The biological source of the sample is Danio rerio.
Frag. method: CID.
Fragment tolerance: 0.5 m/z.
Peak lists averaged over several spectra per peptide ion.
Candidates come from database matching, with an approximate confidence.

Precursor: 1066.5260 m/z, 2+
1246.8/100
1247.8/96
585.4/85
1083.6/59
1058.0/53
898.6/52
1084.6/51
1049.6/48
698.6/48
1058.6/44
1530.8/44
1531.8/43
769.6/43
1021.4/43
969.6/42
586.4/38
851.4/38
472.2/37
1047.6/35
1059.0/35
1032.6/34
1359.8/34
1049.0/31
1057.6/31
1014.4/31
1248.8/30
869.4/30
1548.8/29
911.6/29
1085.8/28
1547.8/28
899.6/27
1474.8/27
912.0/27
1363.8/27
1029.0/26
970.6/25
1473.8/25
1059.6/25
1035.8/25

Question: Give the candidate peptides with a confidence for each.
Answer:
1. YFGSFGNLYNAEAIINNPK - 99%

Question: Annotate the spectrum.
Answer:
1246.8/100 y11
1247.8/96 y11 isotope
585.4/85 y5
1083.6/59 y10
1058.0/53 precursor-H2O²⁺
898.6/52 y8
1084.6/51 y10 isotope
1049.6/48 b9
698.6/48 y6
1058.6/44 ?
1530.8/44 y14
1531.8/43 y14 isotope
769.6/43 y7
1021.4/43 ?
969.6/42 y9
586.4/38 y5 isotope
851.4/38 ?
472.2/37 y4
1047.6/35 ?
1059.0/35 ?
1032.6/34 ?
1359.8/34 y12
1049.0/31 ?
1057.6/31 ?
1014.4/31 ?
1248.8/30 ?
869.4/30 b8-NH3
1548.8/29 b14 isotope
911.6/29 y17²⁺
1085.8/28 ?
1547.8/28 b14
899.6/27 y8 isotope
1474.8/27 y13 isotope
912.0/27 ?
1363.8/27 b12
1029.0/26 ?
970.6/25 y9 isotope
1473.8/25 y13
1059.6/25 ?
1035.8/25 ?